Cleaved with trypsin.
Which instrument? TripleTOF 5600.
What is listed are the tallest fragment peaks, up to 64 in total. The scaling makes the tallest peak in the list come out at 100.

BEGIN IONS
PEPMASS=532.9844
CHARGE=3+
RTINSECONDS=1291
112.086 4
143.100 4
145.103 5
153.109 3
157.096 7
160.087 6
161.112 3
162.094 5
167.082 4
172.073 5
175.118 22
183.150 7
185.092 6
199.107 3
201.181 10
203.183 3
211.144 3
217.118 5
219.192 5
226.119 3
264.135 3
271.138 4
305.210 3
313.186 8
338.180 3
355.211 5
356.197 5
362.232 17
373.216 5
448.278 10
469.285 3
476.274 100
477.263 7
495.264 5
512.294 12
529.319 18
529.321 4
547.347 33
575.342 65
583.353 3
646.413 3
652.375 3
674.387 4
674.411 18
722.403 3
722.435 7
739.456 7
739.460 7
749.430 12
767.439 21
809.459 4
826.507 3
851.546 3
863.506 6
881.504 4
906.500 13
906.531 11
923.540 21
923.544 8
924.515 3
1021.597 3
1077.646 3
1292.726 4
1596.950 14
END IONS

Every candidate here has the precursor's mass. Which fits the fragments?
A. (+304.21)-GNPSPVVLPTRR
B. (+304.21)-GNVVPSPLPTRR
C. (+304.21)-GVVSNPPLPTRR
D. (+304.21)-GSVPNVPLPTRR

B. Looking at matched b and y ions, we get 4 for A, 8 for B, 4 for C and 4 for D.

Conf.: firm
Identified fragments: 112.086 = R-NH3 immonium, 157.096 = int(PS-CO), 167.082 = int(PS-H2O), 175.118 = y1, 183.150 = int(PL-CO), 185.092 = int(PS), 199.107 = int(PT), 211.144 = int(PL), 305.210 = whole tag, 313.186 = int(NVV), 362.232 = b1, 448.278 = a2, 476.274 = b2, 512.294 = y4-NH3, 529.321 = y4, 547.347 = a3, 575.342 = b3, 646.413 = a4, 674.411 = b4, 722.435 = y6-NH3, 739.456 = y6, 809.459 = y7-NH3, 923.544 = y8, 1596.950 = p